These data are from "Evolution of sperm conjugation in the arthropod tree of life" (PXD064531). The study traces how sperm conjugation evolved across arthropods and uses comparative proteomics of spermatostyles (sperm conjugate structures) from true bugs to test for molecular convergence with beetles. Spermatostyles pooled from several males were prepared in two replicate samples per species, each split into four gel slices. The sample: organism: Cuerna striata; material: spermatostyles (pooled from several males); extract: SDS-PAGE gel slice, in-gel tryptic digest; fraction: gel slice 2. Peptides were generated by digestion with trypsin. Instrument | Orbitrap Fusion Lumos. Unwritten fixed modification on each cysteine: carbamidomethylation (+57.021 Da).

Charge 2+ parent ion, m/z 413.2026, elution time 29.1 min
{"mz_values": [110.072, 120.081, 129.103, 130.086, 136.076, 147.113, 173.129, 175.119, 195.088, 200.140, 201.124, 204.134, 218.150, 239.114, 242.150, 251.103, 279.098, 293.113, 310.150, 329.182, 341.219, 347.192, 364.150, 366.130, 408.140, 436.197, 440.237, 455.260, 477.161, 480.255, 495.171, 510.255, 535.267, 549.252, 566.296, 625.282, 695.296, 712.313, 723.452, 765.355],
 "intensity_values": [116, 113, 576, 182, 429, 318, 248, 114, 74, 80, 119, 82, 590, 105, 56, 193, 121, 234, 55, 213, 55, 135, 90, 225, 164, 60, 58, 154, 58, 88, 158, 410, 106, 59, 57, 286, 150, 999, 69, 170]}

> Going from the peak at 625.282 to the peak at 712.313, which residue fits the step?
The residue mass of serine (S) is 87.032, which matches the gap of 87.031.

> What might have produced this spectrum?
1) LSDYEAK | firm, 99%

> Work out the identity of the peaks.
y1 (147.113), y2 (218.150), y3 (347.192), y4 (510.255), y5 (625.282), y6 (712.313), b2 (201.124), y1-H2O (129.103), y1-NH3 (130.086), y2-H2O (200.140), y3-H2O (329.182), a2 (173.129), internal DY-CO (251.103), internal DY (279.098), internal YE (293.113), internal YEA (364.150), internal SDY (366.130), internal DYE (408.140), internal SDYE (495.171), immonium Y (136.076)

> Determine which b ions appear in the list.
b2.

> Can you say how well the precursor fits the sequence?
The theoretical m/z is 413.2031, which gives an error of -1.2 ppm.

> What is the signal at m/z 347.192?
The peak at m/z 347.192 is the ion y3, which here means the last 3 residues (EAK), charge 1+.

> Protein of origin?
Malate dehydrogenase (g.33269, A0A1B6GIT9, Cuerna arida), residues 321 to 327 (other genes whose proteins hold it: 1).